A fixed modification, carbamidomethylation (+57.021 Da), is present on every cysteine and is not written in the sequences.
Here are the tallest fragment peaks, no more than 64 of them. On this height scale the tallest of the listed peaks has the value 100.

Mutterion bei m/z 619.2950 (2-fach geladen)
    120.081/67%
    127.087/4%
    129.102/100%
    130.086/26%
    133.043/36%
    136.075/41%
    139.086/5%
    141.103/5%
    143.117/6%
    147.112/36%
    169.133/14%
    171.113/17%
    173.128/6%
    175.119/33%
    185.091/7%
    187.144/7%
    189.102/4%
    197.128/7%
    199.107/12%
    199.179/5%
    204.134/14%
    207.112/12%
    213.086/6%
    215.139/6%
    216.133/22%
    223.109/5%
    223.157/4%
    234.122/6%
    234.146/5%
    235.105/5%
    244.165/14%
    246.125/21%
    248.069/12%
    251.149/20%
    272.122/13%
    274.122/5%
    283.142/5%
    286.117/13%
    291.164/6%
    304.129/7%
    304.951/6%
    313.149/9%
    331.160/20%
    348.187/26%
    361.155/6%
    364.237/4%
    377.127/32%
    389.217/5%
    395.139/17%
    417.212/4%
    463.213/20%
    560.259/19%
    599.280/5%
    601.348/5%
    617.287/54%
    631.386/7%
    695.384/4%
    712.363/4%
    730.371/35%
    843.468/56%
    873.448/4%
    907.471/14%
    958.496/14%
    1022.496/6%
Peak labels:
- y1, 147.112
- y2, 204.134
- y3, 291.164
- y4, 348.187
- y5, 463.213
- y6, 560.259
- y7, 617.287
- y8, 730.371
- y9, 843.468
- b2, 235.105
- b3, 395.139
- y1-H2O, 129.102
- y1-NH3, 130.086
- y4-NH3, 331.160
- y6-NH3++, 272.122
- y7-H2O, 599.280
- y8-H2O, 712.363
- b3-H2O, 377.127
- a2, 207.112
- internal-IG-CO, 143.117
- internal-IG, 171.113
- internal-PN[+0.9840]-CO, 185.091
- internal-PN[+0.9840], 213.086
- internal-CI-CO, 246.125
- internal-SC, 248.069
- internal-CI, 274.122
- internal-SCI, 361.155
- Imm-F, 120.081
- Imm-C(cam), 133.043
Best hit: FSCIIGPN[+0.9840]GSGK
Match confidence: 99%
Calculated mass: 1236.5809 Da | Bonds covered: 10 of 11 | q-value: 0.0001 | Source protein: Structural maintenance of chromosomes protein 4 (Smc4, Q8CG47) | Organism: Mus musculus | Observed mass: 1236.575 Da

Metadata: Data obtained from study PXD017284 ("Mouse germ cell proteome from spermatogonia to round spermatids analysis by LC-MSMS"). The sample material stems from Mus musculus. Conditions of this sample: material: male germ cells; fraction: fraction 3. Proteolytic enzyme: trypsin. The measurements used Q Exactive HF as the mass spectrometer and HCD for fragmentation.